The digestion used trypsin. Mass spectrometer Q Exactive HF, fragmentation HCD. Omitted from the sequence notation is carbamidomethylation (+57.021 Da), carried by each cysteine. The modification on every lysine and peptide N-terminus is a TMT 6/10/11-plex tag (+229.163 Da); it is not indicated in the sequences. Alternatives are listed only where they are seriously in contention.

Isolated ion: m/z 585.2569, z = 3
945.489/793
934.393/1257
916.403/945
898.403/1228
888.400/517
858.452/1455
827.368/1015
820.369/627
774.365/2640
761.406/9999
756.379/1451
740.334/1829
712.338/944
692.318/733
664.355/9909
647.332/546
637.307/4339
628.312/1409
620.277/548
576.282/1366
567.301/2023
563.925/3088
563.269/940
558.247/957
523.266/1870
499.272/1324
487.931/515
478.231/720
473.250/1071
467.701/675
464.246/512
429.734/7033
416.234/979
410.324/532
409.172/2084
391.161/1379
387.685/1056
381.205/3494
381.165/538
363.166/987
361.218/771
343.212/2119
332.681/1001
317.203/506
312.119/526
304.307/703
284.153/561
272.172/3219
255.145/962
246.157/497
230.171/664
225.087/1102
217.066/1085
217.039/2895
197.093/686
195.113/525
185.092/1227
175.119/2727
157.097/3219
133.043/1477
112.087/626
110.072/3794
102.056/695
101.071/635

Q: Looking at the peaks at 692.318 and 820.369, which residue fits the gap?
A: Subtraction gives 128.051, which matches the residue mass of glutamine (Q) (128.059).

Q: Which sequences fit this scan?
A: DAM(ox)EQCHNYNAR
Chance of being right: 0.99

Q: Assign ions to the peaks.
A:
101.071 → immonium Q
102.056 → immonium E
110.072 → immonium H
112.087 → immonium R-NH3
133.043 → immonium C(cam)
175.119 → y1
230.171 → tag ion
246.157 → y2
317.203 → a1
387.685 → y6++
416.234 → b2
467.701 → y7++
499.272 → b3-CH4SO
523.266 → y4
563.269 → b3
563.925 → precursor-CH4SO+++
620.277 → y5-NH3
628.312 → b4-CH4SO
637.307 → y5
692.318 → b4
756.379 → b5-CH4SO
774.365 → y6
820.369 → b5
916.403 → b6-CH4SO
934.393 → y7

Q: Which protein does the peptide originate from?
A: Double PHD fingers 2 (Dpf2, A0ABK0LDI8), residues 19 to 30.

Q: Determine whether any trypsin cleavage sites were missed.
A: No site was missed.